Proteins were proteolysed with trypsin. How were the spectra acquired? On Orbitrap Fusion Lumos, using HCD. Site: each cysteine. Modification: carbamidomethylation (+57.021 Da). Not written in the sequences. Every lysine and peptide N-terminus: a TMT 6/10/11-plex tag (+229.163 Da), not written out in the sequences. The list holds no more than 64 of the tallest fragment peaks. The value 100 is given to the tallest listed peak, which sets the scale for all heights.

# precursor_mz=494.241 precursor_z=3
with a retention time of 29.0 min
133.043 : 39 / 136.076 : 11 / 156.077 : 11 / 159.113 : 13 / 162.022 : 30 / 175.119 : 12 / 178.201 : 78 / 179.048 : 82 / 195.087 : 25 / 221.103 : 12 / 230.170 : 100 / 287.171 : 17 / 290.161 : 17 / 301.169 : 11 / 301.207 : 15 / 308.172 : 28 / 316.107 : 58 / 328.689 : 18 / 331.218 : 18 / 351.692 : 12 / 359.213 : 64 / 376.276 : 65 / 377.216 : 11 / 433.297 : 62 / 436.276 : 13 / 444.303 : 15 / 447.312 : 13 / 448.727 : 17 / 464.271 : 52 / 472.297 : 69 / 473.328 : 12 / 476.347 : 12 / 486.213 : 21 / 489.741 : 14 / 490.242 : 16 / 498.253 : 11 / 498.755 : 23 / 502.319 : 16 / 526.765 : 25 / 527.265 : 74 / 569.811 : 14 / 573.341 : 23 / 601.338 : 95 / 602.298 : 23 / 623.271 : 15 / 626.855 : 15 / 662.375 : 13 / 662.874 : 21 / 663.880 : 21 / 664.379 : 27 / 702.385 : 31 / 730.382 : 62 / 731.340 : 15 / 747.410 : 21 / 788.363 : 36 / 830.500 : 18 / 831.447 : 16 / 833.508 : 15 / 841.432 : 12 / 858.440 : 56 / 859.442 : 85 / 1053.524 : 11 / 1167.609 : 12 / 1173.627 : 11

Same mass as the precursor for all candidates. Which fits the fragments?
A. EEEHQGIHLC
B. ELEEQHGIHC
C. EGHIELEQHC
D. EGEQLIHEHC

The answer is ELEEQHGIHC, option B.

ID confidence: 99%
Peak annotations: whole tag at 230.170, b3 at 601.338, y1 at 179.048, b2 at 472.297, b1 at 359.213, b4 at 730.382, y2 at 316.107, b5 at 858.440, imm(C(cam)) at 133.043, a4 at 702.385, internal-HGI at 308.172, b7(2+) at 526.765, a3 at 573.341, y4 at 486.213, a1 at 331.218, b6-17(2+) 13C at 490.242, a2 at 444.303, y5 at 623.271, b6-17(2+) at 489.741, b6(2+) at 498.253